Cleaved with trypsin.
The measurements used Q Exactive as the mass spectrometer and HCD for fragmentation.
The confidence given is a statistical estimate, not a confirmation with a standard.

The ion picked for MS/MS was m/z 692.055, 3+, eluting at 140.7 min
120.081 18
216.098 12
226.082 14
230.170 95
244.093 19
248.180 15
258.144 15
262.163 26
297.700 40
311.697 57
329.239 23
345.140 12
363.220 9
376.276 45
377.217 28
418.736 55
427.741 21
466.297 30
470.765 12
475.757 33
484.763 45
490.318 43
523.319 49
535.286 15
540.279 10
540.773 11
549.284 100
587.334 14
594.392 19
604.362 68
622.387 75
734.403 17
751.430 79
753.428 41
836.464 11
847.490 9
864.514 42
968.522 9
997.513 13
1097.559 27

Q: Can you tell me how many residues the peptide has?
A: Residue count: 14.

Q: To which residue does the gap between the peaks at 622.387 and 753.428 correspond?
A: A residue mass of 131.040, that of methionine (M), matches the observed gap of 131.041.

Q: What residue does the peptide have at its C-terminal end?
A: It is lysine (K).

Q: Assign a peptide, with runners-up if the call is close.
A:
  [+229.1629]-VHGVMTNEIIFNNK[+229.1629] (99%)

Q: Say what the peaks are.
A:
  376.276 y1 +K[+229.1629]
  490.318 y2 +N
  604.362 y3 +N
  751.430 y4 +F
  864.514 y5 +I
  329.239 b1 +[+229.1629]-V
  466.297 b2 +H
  523.319 b3 +G
  262.163 b3^2
  622.387 b4 +V
  311.697 b4^2
  753.428 b5 +M
  377.217 b5^2
  427.741 b6^2 +T
  968.522 b7 +N
  484.763 b7^2
  1097.559 b8 +E
  549.284 b8^2
  587.334 y3-17
  734.403 y4-17
  847.490 y5-17
  836.464 b6-18
  418.736 b6-18^2
  475.757 b7-18^2
  540.279 b8-18^2
  540.773 b8-17^2
  594.392 a4
  216.098 internal-TN
  226.082 internal-NE-18
  244.093 internal-NE
  345.140 internal-TNE
  120.081 immonium F
  230.170 tag ion

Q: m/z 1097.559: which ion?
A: m/z 1097.559 is labelled b8, which refers to the first 8 residues (VHGVMTNE), charge 1+.

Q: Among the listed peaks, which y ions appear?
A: y1, y2, y3, y4 and y5.